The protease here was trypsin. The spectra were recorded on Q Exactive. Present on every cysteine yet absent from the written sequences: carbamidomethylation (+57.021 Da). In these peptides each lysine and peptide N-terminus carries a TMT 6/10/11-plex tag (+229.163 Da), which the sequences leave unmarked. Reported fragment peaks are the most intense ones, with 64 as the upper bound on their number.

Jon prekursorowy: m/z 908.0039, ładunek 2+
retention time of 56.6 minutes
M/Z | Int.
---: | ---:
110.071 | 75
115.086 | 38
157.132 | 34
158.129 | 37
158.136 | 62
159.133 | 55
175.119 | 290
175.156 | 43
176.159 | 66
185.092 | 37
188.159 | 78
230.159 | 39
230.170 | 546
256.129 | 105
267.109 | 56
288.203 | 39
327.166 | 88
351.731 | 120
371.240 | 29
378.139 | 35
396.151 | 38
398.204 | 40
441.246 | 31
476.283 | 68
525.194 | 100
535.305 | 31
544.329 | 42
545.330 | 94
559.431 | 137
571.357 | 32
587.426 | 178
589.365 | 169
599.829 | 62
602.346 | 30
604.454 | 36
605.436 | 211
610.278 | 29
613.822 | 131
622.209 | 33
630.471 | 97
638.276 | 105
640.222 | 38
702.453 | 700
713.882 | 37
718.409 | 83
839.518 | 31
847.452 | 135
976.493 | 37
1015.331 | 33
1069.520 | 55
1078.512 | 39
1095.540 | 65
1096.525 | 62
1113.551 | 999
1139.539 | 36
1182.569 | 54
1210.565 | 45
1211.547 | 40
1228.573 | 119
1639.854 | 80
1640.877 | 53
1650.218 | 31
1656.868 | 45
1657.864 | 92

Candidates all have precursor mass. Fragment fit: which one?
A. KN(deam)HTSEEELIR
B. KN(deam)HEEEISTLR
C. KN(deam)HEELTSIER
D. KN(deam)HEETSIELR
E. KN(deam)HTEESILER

Candidate B.

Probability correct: 99%
Interpreted peaks:
imm H	110.071
y1	175.119
whole tag	230.170
int(HE)	267.109
y2	288.203
y3-18	371.240
int(HEE-18)	378.139
int(HEE)	396.151
y4	476.283
int(HEEE)	525.194
a1	559.431
y5-18	571.357
b1	587.426
y5	589.365
b6(2+)	613.822
b2	702.453
b8(2+)	713.882
y6	718.409
b3	839.518
y7	847.452
y8	976.493
y9-18	1095.540
y9-17	1096.525
y9	1113.551
y10-18	1210.565
y10-17	1211.547
y10	1228.573
b10	1640.877